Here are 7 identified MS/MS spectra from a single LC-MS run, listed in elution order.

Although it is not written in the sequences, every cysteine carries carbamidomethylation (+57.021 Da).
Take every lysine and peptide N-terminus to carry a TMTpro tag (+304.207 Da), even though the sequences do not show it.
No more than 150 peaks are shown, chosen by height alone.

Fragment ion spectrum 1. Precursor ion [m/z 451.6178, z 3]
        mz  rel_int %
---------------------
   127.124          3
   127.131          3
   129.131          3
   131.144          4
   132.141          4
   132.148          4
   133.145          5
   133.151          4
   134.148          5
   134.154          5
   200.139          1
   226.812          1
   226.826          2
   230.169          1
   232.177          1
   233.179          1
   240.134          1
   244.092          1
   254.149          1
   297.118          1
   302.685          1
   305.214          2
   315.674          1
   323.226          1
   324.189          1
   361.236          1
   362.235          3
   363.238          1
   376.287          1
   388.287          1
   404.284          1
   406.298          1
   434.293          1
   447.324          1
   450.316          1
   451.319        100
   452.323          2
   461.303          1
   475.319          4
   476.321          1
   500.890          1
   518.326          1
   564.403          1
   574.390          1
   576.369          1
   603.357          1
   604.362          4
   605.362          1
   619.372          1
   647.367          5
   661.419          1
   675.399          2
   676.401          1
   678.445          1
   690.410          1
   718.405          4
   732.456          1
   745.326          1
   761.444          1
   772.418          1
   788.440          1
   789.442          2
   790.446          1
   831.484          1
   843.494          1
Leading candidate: GIEANIK (confidence 95%)
Modified residues: only the fixed ones | Molecular formula: C48[13C]14H107N11[15N]4O17
Annotated peaks:
134.154,reporter
134.148,reporter
133.145,reporter
604.362,b(3)
131.144,reporter
132.148,reporter
132.141,reporter
475.319,b(2)
133.151,reporter
362.235,b(1)
127.124,reporter
129.131,reporter
127.131,reporter
789.442,b(5)
305.214,intact tag
675.399,b(4)
434.293,y(1)-NH3
564.403,y(2)
447.324,a(2)
661.419,y(3)-NH3
605.362,b(3) 13C
761.444,a(5)
576.369,a(3)
678.445,y(3)
790.446,b(5) 13C
732.456,y(4)-NH3
476.321,b(2) 13C
676.401,b(4) 13C
772.418,b(5)-NH3
363.238,b(1) 13C

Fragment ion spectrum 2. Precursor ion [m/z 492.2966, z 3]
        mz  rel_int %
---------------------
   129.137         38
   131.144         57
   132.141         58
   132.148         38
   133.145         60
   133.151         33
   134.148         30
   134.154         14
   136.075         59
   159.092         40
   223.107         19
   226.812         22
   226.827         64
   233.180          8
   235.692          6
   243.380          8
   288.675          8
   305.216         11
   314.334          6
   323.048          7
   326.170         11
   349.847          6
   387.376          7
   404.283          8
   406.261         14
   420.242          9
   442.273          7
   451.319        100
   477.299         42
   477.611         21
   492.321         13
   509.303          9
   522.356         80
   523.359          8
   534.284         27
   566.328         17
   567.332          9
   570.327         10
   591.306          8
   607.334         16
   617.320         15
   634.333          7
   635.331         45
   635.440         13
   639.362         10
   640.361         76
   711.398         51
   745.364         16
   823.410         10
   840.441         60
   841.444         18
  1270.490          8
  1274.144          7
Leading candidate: TAYAELAK (confidence 99%)
Modified residues: only the fixed ones | Molecular formula: C55[13C]14H113N11[15N]4O19
Annotated peaks:
451.319,y(1)
522.356,y(2)
640.361,b(3)
133.145,reporter
840.441,b(5)
136.075,imm. Y
132.141,reporter
131.144,reporter
711.398,b(4)
477.299,b(2)
132.148,reporter
129.137,reporter
133.151,reporter
134.148,reporter
841.444,b(5) 13C
134.154,reporter
406.261,b(1)
635.440,y(3)
305.216,intact tag
523.359,y(2) 13C

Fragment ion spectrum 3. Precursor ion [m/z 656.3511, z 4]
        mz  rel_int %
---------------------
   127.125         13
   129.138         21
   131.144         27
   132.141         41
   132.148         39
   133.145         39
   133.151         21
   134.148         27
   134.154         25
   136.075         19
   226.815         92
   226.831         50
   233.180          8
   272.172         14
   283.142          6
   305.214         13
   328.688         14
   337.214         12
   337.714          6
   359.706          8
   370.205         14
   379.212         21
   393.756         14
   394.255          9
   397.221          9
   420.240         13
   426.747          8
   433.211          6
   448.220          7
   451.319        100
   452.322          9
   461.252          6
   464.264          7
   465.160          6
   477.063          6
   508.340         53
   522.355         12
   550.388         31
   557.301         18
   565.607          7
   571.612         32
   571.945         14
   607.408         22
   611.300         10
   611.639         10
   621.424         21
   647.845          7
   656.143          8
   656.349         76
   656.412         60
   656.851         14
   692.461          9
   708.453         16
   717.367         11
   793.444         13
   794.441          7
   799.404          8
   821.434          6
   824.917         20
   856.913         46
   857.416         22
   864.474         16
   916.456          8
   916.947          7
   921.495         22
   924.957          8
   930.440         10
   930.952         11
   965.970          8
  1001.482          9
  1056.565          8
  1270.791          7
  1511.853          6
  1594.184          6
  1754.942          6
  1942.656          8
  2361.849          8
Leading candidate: DHVTLGEM(+15.99)HSGLDFAAAVK (confidence 99%)
Modified residues: oxidation on M8 | Molecular formula: C103[13C]14H186N26[15N]4O35S
Annotated peaks:
451.319,y(1)
656.349,precursor⁴⁺
856.913,b(13)²⁺
132.141,reporter
132.148,reporter
133.145,reporter
571.612,b(13)³⁺
550.388,y(2)
134.148,reporter
131.144,reporter
134.154,reporter
857.416,b(13)²⁺ 13C
133.151,reporter
621.424,y(3)
129.138,reporter
379.212,b(4)²⁺
557.301,b(2)
370.205,b(4)-H2O²⁺
571.945,b(13)³⁺ 13C
328.688,b(3)²⁺
420.240,b(1)
305.214,intact tag
127.125,reporter
930.440,b(14)²⁺
1001.482,b(16)²⁺
452.322,y(1) 13C
692.461,y(4)
426.747,b(5)-H2O²⁺
965.970,b(15)²⁺
1056.565,b(7)
799.404,b(12)²⁺
464.264,b(6)²⁺

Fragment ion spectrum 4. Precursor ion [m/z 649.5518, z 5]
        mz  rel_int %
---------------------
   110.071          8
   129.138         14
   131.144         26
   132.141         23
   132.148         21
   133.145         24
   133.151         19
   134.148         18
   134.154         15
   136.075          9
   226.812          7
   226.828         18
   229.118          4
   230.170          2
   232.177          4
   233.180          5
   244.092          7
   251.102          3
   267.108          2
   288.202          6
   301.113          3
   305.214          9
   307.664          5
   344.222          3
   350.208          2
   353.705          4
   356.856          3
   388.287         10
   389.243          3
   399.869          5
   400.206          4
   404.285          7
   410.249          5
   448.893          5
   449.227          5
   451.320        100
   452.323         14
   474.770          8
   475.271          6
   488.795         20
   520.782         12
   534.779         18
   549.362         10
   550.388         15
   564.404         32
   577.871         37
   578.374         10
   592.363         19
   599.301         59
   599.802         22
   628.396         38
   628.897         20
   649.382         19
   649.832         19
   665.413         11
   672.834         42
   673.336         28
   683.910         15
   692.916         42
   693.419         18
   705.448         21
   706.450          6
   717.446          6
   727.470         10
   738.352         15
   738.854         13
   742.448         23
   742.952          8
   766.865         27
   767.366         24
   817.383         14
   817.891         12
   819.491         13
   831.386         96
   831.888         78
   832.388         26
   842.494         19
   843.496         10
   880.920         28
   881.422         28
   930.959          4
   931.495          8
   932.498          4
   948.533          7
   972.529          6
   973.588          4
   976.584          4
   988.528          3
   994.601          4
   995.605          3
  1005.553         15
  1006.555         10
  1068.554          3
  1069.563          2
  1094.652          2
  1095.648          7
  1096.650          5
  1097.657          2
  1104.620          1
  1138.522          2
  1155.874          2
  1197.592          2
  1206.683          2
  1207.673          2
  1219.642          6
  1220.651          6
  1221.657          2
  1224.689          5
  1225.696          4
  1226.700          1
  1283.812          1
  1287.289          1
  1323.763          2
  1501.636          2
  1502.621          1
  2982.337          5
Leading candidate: HGDIFGHEFMGEVVETGKDVK (confidence 99%)
Modified residues: only the fixed ones | Molecular formula: C127[13C]21H230N30[15N]6O42S
Annotated peaks:
451.320,y(1)
831.386,b(12)²⁺
831.888,b(12)²⁺ 13C
599.301,b(8)²⁺
672.834,b(9)²⁺
692.916,y(7)²⁺
628.396,y(6)²⁺
577.871,y(5)²⁺
880.920,b(13)²⁺
673.336,b(9)²⁺ 13C
881.422,b(13)²⁺ 13C
766.865,b(11)²⁺
832.388,b(12)²⁺ 13C2
131.144,reporter
767.366,b(11)²⁺ 13C
133.145,reporter
742.448,y(8)²⁺
132.141,reporter
599.802,b(8)²⁺ 13C
132.148,reporter
628.897,y(6)²⁺ 13C
133.151,reporter
134.148,reporter
693.419,y(7)²⁺ 13C
534.779,b(7)²⁺
683.910,y(7)-H2O²⁺
550.388,y(2)
134.154,reporter
738.352,b(10)²⁺
129.138,reporter
452.323,y(1) 13C
738.854,b(10)²⁺ 13C
665.413,y(3)
549.362,y(4)²⁺
578.374,y(5)²⁺ 13C
305.214,intact tag
110.071,imm. H
931.495,b(6)
742.952,y(8)²⁺ 13C
449.227,b(9)³⁺ 13C
307.664,b(3)²⁺
448.893,b(9)³⁺
399.869,b(8)³⁺
400.206,b(8)³⁺ 13C
932.498,b(6) 13C
229.118,internal DI
1068.554,b(7)
356.856,b(7)³⁺
267.108,internal HE
1069.563,b(7) 13C
1197.592,b(8)
Likely co-fragmented peptide: VTSINEGVDYLK [z=3] - y(2) 564.404, b(3) 592.363, b(4) 705.448, y(3) 727.470, b(5) 819.491, y(4) 842.494, b(6) 948.533, b(7) 1005.553, b(8) 1104.620, b(9) 1219.642

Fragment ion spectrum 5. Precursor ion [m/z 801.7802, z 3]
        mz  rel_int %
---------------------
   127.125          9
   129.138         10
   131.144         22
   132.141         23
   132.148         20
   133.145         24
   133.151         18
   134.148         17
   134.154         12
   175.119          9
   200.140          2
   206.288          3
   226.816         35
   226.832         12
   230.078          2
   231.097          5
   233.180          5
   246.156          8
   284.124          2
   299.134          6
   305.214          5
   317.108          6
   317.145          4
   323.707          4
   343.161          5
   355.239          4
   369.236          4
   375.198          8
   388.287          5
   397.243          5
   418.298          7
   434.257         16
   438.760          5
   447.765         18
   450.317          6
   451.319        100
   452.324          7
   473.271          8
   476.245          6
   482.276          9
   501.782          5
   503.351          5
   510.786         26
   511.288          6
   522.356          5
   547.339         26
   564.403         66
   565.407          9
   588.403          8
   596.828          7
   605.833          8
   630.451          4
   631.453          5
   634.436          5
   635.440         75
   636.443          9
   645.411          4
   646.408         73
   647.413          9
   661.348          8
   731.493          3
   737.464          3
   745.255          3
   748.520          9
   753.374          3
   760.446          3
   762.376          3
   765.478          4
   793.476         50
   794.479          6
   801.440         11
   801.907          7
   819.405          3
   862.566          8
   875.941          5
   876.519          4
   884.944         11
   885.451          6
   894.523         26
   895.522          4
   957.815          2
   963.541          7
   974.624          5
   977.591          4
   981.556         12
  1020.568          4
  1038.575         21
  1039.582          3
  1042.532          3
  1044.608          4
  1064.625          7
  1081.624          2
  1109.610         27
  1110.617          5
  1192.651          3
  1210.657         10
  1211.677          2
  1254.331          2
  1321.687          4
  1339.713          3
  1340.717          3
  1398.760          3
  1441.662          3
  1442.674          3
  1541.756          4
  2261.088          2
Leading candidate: EIVFTSGATESDNLAIK (confidence 99%)
Modified residues: only the fixed ones | Molecular formula: C94[13C]14H177N21[15N]4O35
Annotated peaks:
451.319,y(1)
635.440,y(3)
646.408,b(3)
564.403,y(2)
793.476,b(4)
1109.610,b(8)
894.523,b(5)
547.339,b(2)
133.145,reporter
132.141,reporter
131.144,reporter
1038.575,b(7)
132.148,reporter
133.151,reporter
134.148,reporter
434.257,b(1)
981.556,b(6)
134.154,reporter
1210.657,b(9)
129.138,reporter
748.520,y(4)
647.413,b(3) 13C
565.407,y(2) 13C
636.443,y(3) 13C
127.125,reporter
862.566,y(5)
963.541,b(6)-H2O
452.324,y(1) 13C
1064.625,y(7)
794.479,b(4) 13C
317.108,internal SDN
305.214,intact tag
343.161,internal DNL
1110.617,b(8) 13C
231.097,internal TE
895.522,b(5) 13C
876.519,b(5)-H2O
317.145,internal TSGA
1541.756,b(12)
977.591,y(6)
1020.568,b(7)-H2O
765.478,a(4)
1321.687,b(10)-H2O
1192.651,b(9)-H2O
1039.582,b(7) 13C
731.493,y(4)-NH3
1339.713,b(10)
1340.717,b(10) 13C
1081.624,a(8)
230.078,internal DN

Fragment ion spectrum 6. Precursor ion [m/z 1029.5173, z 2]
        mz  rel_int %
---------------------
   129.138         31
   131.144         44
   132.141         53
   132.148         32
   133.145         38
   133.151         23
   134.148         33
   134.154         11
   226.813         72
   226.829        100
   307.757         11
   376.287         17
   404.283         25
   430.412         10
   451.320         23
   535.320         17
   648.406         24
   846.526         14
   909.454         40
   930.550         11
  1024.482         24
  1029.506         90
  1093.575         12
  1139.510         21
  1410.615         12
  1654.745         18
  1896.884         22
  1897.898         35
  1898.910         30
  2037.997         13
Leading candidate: VMIVGDDDQSIYGWR (confidence 90%)
Modified residues: only the fixed ones | Molecular formula: C85[13C]7H141N21[15N]2O28S
Annotated peaks:
132.141,reporter
131.144,reporter
909.454,y(7)
133.145,reporter
134.148,reporter
132.148,reporter
129.138,reporter
404.283,b(1)
1024.482,y(8)
648.406,b(3)
133.151,reporter
1139.510,y(9)
1654.745,y(14)
376.287,a(1)
535.320,b(2)
1410.615,y(12)
134.154,reporter

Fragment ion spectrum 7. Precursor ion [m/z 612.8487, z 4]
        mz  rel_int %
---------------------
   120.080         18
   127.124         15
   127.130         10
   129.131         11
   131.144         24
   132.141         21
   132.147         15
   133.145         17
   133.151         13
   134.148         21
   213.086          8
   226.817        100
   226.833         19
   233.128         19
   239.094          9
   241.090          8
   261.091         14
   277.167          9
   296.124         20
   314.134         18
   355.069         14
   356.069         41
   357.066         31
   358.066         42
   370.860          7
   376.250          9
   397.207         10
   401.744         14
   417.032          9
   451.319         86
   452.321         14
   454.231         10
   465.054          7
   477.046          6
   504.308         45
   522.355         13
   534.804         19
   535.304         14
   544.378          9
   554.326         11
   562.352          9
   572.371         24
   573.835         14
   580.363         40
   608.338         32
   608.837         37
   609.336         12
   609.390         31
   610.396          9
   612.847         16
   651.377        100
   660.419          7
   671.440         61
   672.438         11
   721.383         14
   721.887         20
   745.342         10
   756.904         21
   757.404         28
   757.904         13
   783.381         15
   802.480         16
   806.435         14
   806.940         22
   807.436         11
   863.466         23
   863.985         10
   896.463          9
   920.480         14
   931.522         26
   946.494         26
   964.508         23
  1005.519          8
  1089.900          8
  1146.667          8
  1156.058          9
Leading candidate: GPLVMEVNASPGLEGIEK (confidence 90%)
Modified residues: only the fixed ones | Molecular formula: C96[13C]14H184N22[15N]4O33S
Annotated peaks:
451.319,y(1)
671.440,b(4)
580.363,y(2)
608.837,y(9)-NH3²⁺
608.338,precursor-H2O⁴⁺
931.522,b(6)
572.371,b(3)
131.144,reporter
132.141,reporter
134.148,reporter
133.145,reporter
612.847,precursor⁴⁺
802.480,b(5)
132.147,reporter
127.124,reporter
452.321,y(1) 13C
573.835,y(8)²⁺
133.151,reporter
609.336,y(9)-NH3²⁺ 13C
672.438,b(4) 13C
129.131,reporter
454.231,internal PGLEG
397.207,internal PGLE
127.130,reporter
544.378,a(3)
562.352,y(2)-H2O
1146.667,y(8)

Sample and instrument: Enzyme used for proteolysis: trypsin. The peptides were measured on Orbitrap Fusion Lumos.